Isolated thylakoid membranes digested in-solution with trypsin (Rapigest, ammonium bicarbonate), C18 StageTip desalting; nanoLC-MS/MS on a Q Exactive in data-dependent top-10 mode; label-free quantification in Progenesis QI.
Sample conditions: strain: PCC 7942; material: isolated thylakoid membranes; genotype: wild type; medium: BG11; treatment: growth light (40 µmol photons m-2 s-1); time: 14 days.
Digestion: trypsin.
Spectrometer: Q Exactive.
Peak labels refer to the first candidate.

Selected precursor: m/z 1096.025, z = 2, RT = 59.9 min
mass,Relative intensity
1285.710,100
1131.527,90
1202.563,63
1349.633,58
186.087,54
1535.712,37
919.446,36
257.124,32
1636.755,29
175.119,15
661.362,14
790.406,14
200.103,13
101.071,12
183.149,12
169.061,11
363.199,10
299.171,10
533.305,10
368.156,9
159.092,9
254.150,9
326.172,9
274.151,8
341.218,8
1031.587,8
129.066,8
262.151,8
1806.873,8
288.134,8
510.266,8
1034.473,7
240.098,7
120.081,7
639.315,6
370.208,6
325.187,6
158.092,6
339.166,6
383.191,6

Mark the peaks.
101.07  Q immonium
120.08  F immonium
158.09  a2
159.09  W immonium
169.06  b2-NH3
175.12  y1
186.09  b2
200.10  int(QA)
240.10  b3-NH3
257.12  b3
262.15  y2
288.13  int(TW)
299.17  int(QGL)
363.20  y3
368.16  b4-NH3
370.21  int(AQGL)
533.31  y5
639.32  b7-NH3
661.36  y6
790.41  y7
919.45  y8
1034.47  y9
1131.53  y10
1202.56  y11
1349.63  y12
1535.71  y13
1636.76  y14
1806.87  y16

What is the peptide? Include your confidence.
GQAQGLTWFAPDEEQGLTSR
Assignment confidence: 99%

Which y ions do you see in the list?
y1, y2, y3, y5, y6, y7, y8, y9, y10, y11, y12, y13, y14 and y16.

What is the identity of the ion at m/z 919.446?
m/z 919.446 represents y8, namely the last 8 residues (EEQGLTSR), charge 1+.

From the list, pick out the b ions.
b2 and b3.